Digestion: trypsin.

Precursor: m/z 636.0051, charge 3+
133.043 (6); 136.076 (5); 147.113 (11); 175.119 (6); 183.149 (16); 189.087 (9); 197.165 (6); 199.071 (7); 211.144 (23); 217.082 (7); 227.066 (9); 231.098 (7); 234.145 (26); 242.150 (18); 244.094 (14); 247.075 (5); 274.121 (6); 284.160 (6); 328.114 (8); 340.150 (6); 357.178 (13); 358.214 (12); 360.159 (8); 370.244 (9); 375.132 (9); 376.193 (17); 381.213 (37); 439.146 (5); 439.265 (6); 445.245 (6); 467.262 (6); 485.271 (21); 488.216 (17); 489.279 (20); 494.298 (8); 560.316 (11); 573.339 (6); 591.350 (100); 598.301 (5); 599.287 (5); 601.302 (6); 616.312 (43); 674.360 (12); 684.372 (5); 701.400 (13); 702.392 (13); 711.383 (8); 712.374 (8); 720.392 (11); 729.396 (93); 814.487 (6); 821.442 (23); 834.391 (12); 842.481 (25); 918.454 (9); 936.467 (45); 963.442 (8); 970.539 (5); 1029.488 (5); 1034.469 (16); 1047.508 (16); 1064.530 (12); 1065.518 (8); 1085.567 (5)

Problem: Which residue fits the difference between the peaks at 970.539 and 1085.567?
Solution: Between the peaks lies a gap of 115.028, matching aspartate (D), for which the residue mass is 115.027.

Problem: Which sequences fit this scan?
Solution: KLQDMILQDTEPLFSK
Reliability: 99%
Also possible: none

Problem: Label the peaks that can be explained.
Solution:
147.113  y1
183.149  int PL-CO
199.071  int DT-H2O
211.144  int PL
217.082  int DT
231.098  int TE
234.145  y2
242.150  int LQ
244.094  int QD
247.075  int DM
357.178  int LQD
358.214  int MIL
360.159  int DMI
370.244  b3
375.132  int QDM
381.213  y3
445.245  int PLFS
467.262  b4-H2O
485.271  b4
488.216  int LQDM
494.298  y4
573.339  y5-H2O
591.350  y5
598.301  b5-H2O
599.287  b5-NH3
616.312  b5
701.400  a6
712.374  b6-NH3
720.392  y6
729.396  b6
814.487  a7
821.442  y7
842.481  b7
918.454  y8-H2O
936.467  y8
970.539  b8
1047.508  y9-NH3
1064.530  y9
1065.518  y9 13C
1085.567  b9
Probable co-eluting peptide: STLADC[+57.0215]LIAEC[+57.0215]NAISNR (3+, m/z 636.64): y1 175.119, b2 189.087, y3 376.193, y4 489.279, y5 560.316, y6 674.360, y7 834.391, y8 963.442, y9 1034.469